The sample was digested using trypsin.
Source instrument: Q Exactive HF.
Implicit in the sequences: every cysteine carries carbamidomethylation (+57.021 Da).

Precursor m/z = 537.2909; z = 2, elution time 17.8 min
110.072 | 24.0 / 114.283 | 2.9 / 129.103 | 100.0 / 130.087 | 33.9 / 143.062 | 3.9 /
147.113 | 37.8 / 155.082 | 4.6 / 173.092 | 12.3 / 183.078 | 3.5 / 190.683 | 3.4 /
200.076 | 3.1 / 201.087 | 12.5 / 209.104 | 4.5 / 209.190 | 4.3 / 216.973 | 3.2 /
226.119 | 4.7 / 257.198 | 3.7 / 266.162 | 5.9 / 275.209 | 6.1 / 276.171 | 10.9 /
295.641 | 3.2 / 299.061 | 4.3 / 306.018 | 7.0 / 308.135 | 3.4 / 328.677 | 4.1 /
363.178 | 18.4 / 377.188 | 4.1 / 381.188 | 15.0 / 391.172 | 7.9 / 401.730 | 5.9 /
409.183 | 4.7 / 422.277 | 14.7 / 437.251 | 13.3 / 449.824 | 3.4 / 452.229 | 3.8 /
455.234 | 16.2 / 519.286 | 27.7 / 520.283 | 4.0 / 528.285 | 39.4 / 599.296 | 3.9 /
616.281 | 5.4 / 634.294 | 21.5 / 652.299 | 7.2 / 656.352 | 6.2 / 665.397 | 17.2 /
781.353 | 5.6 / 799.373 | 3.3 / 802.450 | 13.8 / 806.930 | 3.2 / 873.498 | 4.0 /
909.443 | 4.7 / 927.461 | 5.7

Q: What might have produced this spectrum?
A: EAAHKDFKK [0.99]

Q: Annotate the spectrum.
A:
147.113	y(1)
275.209	y(2)
422.277	y(3)
665.397	y(5)
802.450	y(6)
401.730	y(6)++
873.498	y(7)
437.251	y(7)++
201.087	b(2)
409.183	b(4)
652.299	b(6)
799.373	b(7)
927.461	b(8)
129.103	y(1)-H2O
130.087	y(1)-NH3
257.198	y(2)-H2O
519.286	y(4)-H2O
183.078	b(2)-H2O
391.172	b(4)-H2O
634.294	b(6)-H2O
781.353	b(7)-H2O
455.234	b(8)-H2O++
173.092	a(2)
381.188	a(4)
528.285	parent-H2O++
209.104	int. AH
266.162	int. HK
276.171	int. FK
110.072	immonium H

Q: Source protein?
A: Fragile X messenger ribonucleoprotein 1 (FMR1, Q06787), residues 144 to 152.